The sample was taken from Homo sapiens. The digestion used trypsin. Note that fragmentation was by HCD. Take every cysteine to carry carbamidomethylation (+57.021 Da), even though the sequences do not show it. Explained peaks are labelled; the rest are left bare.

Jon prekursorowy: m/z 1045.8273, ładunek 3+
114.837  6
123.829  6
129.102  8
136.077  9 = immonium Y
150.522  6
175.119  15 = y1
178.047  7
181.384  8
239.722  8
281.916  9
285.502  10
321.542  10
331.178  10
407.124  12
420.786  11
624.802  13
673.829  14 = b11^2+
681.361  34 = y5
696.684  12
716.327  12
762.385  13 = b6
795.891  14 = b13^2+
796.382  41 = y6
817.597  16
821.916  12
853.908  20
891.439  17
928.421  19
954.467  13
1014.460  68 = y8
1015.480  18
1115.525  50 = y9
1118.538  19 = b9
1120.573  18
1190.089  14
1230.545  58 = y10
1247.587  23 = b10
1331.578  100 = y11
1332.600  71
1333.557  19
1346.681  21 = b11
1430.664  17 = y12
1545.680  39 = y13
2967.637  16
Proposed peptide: NKDLYQEQVEVMLDVTDTSMDTYLER (prob. 99%)
Molecular formula: C133H211N33O50S2
Theoretical neutral mass: 3134.4424 Da
Share of listed intensity explained: 57%
Taxon: Homo sapiens
Observed mass: 3134.460 Da
Order not shown by the fragments: N1-Q6, E7-V9, M12-L13, S19-M20, T22-E25